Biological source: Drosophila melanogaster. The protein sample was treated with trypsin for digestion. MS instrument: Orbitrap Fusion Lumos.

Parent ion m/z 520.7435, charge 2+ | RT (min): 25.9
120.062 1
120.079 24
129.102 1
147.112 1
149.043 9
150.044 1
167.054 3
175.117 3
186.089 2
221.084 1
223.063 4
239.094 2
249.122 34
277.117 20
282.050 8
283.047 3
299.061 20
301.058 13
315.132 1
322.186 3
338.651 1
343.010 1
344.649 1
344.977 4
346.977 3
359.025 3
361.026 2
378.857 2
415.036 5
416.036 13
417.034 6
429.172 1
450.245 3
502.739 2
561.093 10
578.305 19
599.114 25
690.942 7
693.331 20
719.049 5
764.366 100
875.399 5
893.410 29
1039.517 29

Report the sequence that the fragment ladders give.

The precursor at m/z 520.7435, charge 2+, has a neutral mass of 1039.472 Da.

y series, C-terminal end first, starting from the mass of water plus a proton (19.018):
y1 175.117: +156.099 = R
y2 322.186: +147.069 = F
y3 450.245: +128.059 = Q
y4 578.305: +128.060 = Q
y5 693.331: +115.026 = D
y6 764.366: +71.035 = A
y7 893.410: +129.044 = E
MH+ exceeds the last y ion by 147.07, corresponding to F

FEADQQFR, calculated mass 1039.472 Da, is the peptide that was matched.

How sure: 99%
What each peak is:
120.08: imm. F
175.12: y1
249.12: a2
277.12: b2
322.19: y2
338.65: y5-NH3++
450.25: y3
578.31: y4
693.33: y5
764.37: y6
875.40: y7-H2O
893.41: y7